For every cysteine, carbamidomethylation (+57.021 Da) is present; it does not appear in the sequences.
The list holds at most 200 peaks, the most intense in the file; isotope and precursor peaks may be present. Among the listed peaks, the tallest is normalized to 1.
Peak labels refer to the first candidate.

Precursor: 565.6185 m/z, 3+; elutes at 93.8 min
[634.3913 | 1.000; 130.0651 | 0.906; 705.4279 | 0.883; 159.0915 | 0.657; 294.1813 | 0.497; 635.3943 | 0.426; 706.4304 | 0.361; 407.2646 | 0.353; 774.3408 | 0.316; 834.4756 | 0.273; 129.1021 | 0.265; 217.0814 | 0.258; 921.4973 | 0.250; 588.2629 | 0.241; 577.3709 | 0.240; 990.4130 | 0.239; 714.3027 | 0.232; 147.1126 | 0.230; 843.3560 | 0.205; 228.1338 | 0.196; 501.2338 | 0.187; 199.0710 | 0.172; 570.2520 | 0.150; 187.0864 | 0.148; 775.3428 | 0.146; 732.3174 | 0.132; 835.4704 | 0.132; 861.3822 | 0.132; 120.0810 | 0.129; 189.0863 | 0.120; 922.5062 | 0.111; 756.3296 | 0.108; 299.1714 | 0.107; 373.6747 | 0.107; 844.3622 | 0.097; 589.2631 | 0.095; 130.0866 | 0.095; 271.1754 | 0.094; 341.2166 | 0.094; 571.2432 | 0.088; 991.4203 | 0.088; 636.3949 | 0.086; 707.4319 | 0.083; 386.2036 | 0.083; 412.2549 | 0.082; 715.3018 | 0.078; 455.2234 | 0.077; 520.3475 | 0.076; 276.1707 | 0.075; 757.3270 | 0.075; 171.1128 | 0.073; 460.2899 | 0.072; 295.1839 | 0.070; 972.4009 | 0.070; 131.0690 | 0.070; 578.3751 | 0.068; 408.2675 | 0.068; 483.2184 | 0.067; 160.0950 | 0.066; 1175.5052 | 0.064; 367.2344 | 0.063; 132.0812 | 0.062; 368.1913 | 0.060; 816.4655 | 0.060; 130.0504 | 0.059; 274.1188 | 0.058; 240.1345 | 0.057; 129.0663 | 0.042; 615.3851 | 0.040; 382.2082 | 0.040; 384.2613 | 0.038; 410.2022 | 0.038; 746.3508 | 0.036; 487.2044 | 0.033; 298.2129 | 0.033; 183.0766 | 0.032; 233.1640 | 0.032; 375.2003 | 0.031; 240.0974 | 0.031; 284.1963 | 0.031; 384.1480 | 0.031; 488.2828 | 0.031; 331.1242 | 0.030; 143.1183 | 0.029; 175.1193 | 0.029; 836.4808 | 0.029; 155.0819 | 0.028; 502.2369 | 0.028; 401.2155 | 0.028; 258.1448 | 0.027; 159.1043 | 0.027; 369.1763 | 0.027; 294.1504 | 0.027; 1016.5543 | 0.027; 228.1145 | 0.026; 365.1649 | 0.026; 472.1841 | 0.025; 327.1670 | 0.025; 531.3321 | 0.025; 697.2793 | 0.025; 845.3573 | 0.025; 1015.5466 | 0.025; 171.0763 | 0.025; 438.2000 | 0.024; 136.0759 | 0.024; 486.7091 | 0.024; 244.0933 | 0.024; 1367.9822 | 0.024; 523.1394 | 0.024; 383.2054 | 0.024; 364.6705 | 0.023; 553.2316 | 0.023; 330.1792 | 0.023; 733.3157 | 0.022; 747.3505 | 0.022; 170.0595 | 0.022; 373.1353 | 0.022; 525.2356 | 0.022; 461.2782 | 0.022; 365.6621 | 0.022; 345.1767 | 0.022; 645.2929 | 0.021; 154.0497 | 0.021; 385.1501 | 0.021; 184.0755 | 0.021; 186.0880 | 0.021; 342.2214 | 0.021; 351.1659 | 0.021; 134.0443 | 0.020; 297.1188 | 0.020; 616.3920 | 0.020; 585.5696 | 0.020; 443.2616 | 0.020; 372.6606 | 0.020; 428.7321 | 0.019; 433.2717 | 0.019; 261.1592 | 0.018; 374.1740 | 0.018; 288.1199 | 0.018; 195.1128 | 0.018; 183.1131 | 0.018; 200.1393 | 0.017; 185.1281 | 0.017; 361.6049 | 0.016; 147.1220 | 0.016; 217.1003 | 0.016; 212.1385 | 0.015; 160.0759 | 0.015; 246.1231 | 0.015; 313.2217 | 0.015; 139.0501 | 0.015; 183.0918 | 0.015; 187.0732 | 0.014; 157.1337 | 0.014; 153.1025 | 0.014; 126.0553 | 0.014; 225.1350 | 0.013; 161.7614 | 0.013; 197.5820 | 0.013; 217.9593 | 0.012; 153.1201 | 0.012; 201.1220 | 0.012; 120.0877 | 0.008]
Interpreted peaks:
- 147.1126: y(1)+
- 294.1813: y(2)+
- 407.2646: y(3)+
- 520.3475: y(4)+
- 577.3709: y(5)+
- 634.3913: y(6)+
- 705.4279: y(7)+
- 834.4756: y(8)+
- 921.4973: y(9)+
- 258.1448: b(2)+
- 386.2036: b(3)+
- 501.2338: b(4)+
- 588.2629: b(5)+
- 774.3408: b(6)+
- 990.4130: b(8)+
- 1175.5052: b(11)+
- 129.1021: y(1)-H2O+
- 130.0866: y(1)-NH3+
- 276.1707: y(2)-H2O+
- 816.4655: y(8)-H2O+
- 240.1345: b(2)-H2O+
- 368.1913: b(3)-H2O+
- 369.1763: b(3)-NH3+
- 483.2184: b(4)-H2O+
- 570.2520: b(5)-H2O+
- 756.3296: b(6)-H2O+
- 843.3560: b(7)-H2O+
- 972.4009: b(8)-H2O+
- 486.7091: b(8)-H2O++
- 746.3508: a(6)+
- 129.0663: internal AG
- 143.1183: internal GI-CO
- 171.1128: internal GI
- 186.0880: internal AGG
- 189.0863: internal SE-CO
- 199.0710: internal SE-H2O
- 217.0814: internal SE
- 228.1338: internal GGI
- 233.1640: internal LF-CO
- 244.0933: internal QD
- 246.1231: internal SW-CO
- 261.1592: internal LF
- 274.1188: internal SW
- 284.1963: internal GIL
- 288.1199: internal SEA
- 299.1714: internal AGGI
- 331.1242: internal QDS
- 341.2166: internal GGIL
- 373.1353: internal EQD
- 120.0810: immonium F
- 159.0915: immonium W
- 160.0950: immonium W isotope
- 295.1839: y(2)+ isotope
- 342.2214: internal GGIL isotope
- 408.2675: y(3)+ isotope
- 502.2369: b(4)+ isotope
- 578.3751: y(5)+ isotope
- 589.2631: b(5)+ isotope
- 635.3943: y(6)+ isotope
- 636.3949: y(6)+ 2nd isotope
- 706.4304: y(7)+ isotope
- 707.4319: y(7)+ 2nd isotope
- 747.3505: a(6)+ isotope
- 757.3270: b(6)-H2O+ isotope
- 775.3428: b(6)+ isotope
- 844.3622: b(7)-H2O+ isotope
- 922.5062: y(9)+ isotope
- 991.4203: b(8)+ isotope
Interpretation: KEQDSWSEAGGILFK (prob. 0.99)
Mods: none
Matched intensity: 71%
Bonds covered: 13 of 14
Source protein: Chromatin assembly factor 1 subunit A (CHAF1A, Q13111)
Location: 220-234
Stretches of unproven order: K1-E2

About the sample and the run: Sample organism: Homo sapiens. Recorded for this sample: strain: LoVo. Digestion was done with trypsin. Fragmentation technique: HCD.